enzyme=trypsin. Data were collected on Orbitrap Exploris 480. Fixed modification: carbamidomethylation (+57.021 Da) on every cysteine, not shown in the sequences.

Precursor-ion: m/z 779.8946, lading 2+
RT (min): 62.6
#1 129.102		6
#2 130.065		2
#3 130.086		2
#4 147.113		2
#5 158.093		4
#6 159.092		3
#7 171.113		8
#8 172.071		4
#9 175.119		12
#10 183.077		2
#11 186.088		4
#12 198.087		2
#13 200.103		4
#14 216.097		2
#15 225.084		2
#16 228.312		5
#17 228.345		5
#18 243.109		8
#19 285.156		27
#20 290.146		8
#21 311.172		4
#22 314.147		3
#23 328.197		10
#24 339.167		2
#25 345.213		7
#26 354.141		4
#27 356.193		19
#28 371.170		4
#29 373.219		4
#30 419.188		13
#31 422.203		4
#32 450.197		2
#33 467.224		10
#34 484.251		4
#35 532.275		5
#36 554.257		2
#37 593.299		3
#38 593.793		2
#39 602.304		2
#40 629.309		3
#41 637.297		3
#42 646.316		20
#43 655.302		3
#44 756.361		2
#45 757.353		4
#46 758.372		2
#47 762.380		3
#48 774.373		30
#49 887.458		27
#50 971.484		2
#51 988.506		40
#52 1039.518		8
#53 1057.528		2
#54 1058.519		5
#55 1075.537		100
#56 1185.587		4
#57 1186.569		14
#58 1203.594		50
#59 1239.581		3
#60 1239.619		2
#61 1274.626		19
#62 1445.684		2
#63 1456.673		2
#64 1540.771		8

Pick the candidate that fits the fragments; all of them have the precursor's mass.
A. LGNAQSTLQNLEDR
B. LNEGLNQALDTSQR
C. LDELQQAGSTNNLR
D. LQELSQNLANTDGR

Option A.

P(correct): 99%
Annotation:
mz,ion
158.093,y(1)-NH3
171.113,b(2)
172.071,int. GN
175.119,y(1)
186.088,int. NA
198.087,int. QS-H2O
200.103,int. AQ
216.097,int. QS
243.109,int. QN
285.156,b(3)
290.146,y(2)
314.147,int. NAQ
328.197,a(4)
339.167,b(4)-NH3
356.193,b(4)
371.170,int. GNAQ
419.188,y(3)
467.224,b(5)-NH3
484.251,b(5)
532.275,y(4)
554.257,b(6)-NH3
593.299,y(10)-H2O++
593.793,y(10)-NH3++
602.304,y(10)++
629.309,y(11)-NH3++
646.316,y(5)
655.302,b(7)-NH3
756.361,y(6)-H2O
757.353,y(6)-NH3
774.373,y(6)
887.458,y(7)
971.484,y(8)-NH3
988.506,y(8)
1057.528,y(9)-H2O
1058.519,y(9)-NH3
1075.537,y(9)
1185.587,y(10)-H2O
1186.569,y(10)-NH3
1203.594,y(10)
1274.626,y(11)
1445.684,y(13)